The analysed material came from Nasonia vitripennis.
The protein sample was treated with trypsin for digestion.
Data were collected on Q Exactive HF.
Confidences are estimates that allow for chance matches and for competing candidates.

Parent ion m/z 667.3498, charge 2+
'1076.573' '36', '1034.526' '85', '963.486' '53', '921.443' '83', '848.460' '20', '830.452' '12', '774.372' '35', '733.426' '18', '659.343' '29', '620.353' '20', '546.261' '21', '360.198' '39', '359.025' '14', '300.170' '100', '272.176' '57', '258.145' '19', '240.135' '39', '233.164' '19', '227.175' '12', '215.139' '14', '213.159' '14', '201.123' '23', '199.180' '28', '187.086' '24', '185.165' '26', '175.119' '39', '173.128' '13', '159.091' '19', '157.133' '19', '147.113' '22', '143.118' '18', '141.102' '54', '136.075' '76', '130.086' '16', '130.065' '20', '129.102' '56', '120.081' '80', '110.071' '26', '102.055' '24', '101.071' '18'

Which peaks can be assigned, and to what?
175.119 y1 | 360.198 y4 | 546.261 y6 | 659.343 y7 | 774.372 y8 | 921.443 y9 | 1034.526 y10 | 300.170 b2 | 272.176 a2 | 120.081 F immonium | 159.091 W immonium

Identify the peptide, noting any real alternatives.
#1 LWIFDLADGAGR, almost certain

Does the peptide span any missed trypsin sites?
None.

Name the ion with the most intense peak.
m/z 300.170 is assigned as b2, that is, the first 2 residues (LW), charge 1+.